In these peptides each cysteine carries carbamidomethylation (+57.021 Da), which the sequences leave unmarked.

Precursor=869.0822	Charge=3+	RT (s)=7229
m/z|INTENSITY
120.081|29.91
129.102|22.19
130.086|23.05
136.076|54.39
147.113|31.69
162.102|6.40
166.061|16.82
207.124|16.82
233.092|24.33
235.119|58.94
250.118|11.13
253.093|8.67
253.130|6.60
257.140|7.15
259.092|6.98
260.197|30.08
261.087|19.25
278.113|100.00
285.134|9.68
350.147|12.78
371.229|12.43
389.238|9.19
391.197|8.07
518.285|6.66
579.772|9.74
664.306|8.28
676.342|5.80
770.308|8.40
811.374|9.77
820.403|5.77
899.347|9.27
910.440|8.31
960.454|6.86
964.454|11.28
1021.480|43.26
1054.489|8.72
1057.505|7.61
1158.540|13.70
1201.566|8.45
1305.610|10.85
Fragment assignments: 147.113 (y1); 260.197 (y2); 389.238 (y3); 518.285 (y4); 820.403 (y8); 964.454 (y10); 1021.480 (y11); 1158.540 (y12); 579.772 (y12++); 1305.610 (y13); 278.113 (b2); 391.197 (b3); 1054.489 (b9); 1201.566 (b10); 129.102 (y1-H2O); 130.086 (y1-NH3); 371.229 (y3-H2O); 261.087 (b2-NH3); 250.118 (a2); 207.124 (int PH-CO); 235.119 (int PH); 257.140 (int FH-CO); 259.092 (int EE); 285.134 (int FH); 664.306 (int PHNSLN(+0.98)); 120.081 (imm. F); 136.076 (imm. Y)
Top candidate: YNLPHNSLN(+0.98)FVFHGGSGSSAEEIK (low); else YNLPHN(+0.98)SLNFVFHGGSGSSAEEIK (low)
The peaks do not settle the modification site.
Taxon: Proteus mirabilis

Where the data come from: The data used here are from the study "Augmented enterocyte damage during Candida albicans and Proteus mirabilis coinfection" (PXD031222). Organisms in this study: Candida albicans and Proteus mirabilis HI4320. Conditions of this sample: strain: HI4320; medium: KBM cell culture medium; treatment: none (unconditioned medium); time: 5 h. The proteins were cleaved with trypsin. Instrument = Q Exactive HF.